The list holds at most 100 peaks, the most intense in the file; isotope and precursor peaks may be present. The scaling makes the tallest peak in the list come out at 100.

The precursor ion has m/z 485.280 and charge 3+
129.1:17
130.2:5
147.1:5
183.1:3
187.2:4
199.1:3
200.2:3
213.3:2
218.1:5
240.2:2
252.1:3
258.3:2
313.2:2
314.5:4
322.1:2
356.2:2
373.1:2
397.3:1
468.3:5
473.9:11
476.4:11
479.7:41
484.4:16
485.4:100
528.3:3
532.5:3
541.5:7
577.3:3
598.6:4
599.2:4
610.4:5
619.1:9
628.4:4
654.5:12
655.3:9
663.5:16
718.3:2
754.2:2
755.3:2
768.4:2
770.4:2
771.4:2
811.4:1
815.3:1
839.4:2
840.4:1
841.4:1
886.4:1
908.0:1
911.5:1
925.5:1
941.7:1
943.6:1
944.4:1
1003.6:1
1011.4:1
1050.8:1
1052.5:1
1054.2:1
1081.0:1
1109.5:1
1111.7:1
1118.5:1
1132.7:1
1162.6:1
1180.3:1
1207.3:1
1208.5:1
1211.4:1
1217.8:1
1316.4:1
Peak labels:
mz,ion
147.1,y1+ +K
218.1,y2+ +A
541.5,y5+ +PIL
628.4,y6+ +S
314.5,y6++
599.2,y11++
663.5,y12++ +Q
619.1,b11++
654.5,b12++ +A
313.2,y3-H2O+
240.2,b2-NH3+
129.1,y1-H2O+ or b2++
Sequence: QQLEDIVSPILAK
Probability: 99%
Modifications: none
Elemental formula: C65H112N16O21
Monoisotopic mass: 1452.8188 Da
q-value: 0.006
Protein match: Ankyrin repeat domain-containing protein 45 (Ankrd45, Q810N6)
Organism: Mus musculus
Residues the ladder does not order: L3-V7, P9-L11

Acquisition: Sample from Mus musculus. Sample conditions: strain: Swiss; material: brain synaptic membrane fraction; time: postnatal day 15; extract: co-immunoprecipitation, on-bead tryptic digest. Protein digestion was performed with trypsin. Instrument: Orbitrap Fusion (fragmentation by HCD). Fragment masses are of low resolution, good to about 0.5 m/z.